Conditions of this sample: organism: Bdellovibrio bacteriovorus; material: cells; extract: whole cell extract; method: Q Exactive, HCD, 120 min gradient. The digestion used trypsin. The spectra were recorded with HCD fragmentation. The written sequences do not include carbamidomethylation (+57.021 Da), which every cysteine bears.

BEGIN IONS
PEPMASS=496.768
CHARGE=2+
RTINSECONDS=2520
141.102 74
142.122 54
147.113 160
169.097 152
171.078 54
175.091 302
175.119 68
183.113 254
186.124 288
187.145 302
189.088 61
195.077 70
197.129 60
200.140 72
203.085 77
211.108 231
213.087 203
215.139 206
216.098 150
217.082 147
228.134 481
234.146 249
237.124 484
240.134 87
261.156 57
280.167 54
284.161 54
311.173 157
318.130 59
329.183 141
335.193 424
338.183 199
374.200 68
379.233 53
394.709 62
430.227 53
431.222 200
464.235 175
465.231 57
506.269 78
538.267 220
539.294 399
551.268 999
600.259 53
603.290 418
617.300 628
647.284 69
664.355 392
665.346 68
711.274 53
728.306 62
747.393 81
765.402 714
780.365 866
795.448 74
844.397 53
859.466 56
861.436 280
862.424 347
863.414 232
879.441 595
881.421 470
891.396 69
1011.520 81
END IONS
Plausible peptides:
#1 INTISETSK (very strong)
Modifications: none
Molecular formula: C41H73N11O17
Theoretical neutral mass: 991.5186 Da
Matched intensity: 51%
Taxon: Bdellovibrio bacteriovorus
Observed mass: 991.521 Da
Termini: one end was not made by the enzyme
Order taken from the database: none
Fragment annotation:
147.113,y1
171.078,int TS-H2O
187.145,int TI-CO
189.088,int TS
197.129,int TI-H2O
200.140,a2
211.108,b2-NH3
215.139,int TI
216.098,int NT
217.082,int SE
228.134,b2
234.146,y2
311.173,b3-H2O
318.130,int SET
329.183,b3
335.193,y3
374.200,y7-H2O^2+
431.222,y8-H2O^2+
464.235,y4
551.268,y5
664.355,y6
747.393,y7-H2O
765.402,y7
861.436,y8-H2O
862.424,y8-NH3
879.441,y8